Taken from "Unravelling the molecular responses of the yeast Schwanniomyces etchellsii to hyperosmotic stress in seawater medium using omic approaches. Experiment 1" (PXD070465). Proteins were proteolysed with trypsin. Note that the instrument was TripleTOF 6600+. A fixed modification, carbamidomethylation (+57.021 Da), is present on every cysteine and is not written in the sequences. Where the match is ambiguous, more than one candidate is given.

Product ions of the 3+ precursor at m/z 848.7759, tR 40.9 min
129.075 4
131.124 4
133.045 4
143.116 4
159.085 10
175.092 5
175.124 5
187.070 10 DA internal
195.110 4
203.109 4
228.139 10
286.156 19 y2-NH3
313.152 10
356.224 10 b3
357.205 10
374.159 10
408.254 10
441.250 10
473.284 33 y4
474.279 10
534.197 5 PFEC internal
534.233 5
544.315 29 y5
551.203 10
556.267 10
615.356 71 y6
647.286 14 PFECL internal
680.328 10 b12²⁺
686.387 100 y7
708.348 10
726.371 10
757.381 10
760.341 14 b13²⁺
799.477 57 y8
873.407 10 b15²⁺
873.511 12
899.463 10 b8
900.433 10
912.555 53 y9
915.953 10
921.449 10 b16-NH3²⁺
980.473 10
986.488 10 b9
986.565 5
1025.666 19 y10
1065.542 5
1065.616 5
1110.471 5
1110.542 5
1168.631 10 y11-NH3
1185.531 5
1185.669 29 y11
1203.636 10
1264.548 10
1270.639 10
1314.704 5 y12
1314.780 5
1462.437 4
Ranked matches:
#1 VQKLDAEDSPFECLLLAAAGLQR, confident
Molecular formula: C111H182N30O36S; Mass error: +0.2 ppm; Share of listed intensity explained: 66%; Bonds covered: 12 of 22; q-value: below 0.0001